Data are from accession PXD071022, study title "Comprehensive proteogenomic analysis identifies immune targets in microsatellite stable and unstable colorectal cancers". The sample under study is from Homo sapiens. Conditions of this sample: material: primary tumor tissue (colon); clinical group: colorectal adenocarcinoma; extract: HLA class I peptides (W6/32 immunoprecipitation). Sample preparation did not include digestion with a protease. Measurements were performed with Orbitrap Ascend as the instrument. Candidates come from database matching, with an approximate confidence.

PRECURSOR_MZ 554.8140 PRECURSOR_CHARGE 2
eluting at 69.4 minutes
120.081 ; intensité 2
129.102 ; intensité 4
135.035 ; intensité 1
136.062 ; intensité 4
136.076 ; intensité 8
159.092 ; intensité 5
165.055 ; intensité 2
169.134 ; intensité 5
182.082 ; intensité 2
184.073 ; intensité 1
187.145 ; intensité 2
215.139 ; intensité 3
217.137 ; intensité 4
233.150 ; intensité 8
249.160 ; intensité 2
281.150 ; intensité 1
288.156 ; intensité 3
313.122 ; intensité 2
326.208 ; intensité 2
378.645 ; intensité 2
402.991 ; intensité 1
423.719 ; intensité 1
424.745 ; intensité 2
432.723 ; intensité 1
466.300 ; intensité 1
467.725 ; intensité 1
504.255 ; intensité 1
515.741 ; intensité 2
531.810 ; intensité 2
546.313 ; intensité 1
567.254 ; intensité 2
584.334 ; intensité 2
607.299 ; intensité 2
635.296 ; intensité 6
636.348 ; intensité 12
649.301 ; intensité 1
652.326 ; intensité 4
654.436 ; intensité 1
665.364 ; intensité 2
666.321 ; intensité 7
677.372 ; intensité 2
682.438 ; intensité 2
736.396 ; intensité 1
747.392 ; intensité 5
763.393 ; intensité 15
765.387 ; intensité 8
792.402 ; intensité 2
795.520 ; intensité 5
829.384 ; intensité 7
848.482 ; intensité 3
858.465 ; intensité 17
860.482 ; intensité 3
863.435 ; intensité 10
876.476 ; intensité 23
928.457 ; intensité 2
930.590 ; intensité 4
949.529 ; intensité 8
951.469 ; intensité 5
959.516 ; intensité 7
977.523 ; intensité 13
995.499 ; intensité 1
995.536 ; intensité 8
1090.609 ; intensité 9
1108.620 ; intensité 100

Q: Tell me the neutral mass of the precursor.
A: Using (m/z − 1.00728) × 2, the mass is 1107.613 Da.

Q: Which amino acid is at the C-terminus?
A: Leucine or isoleucine, symbol L/I.

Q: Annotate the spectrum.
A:
| m/z | ion |
|---|---|
| 233.150 | y2 +TI |
| 504.255 | b4 |
| 635.296 | b5 +M |
| 763.393 | b6 +K |
| 876.476 | b7 +L |
| 977.523 | b8 +T |
| 215.139 | y2-H2O |
| 858.465 | b7-H2O |
| 959.516 | b8-H2O |
| 607.299 | a5 |
| 848.482 | a7 |
| 949.529 | a8 |
| 1108.620 | precursor |
| 136.076 | imm Y |

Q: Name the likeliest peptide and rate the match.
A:
1. RPYSMKLTI (0.98)
Another precursor seems to contribute: SHDNLVYVY (2+), giving y1 182.082, y2 281.150, b5 567.254, b6 666.321, b7 829.384, b8 928.457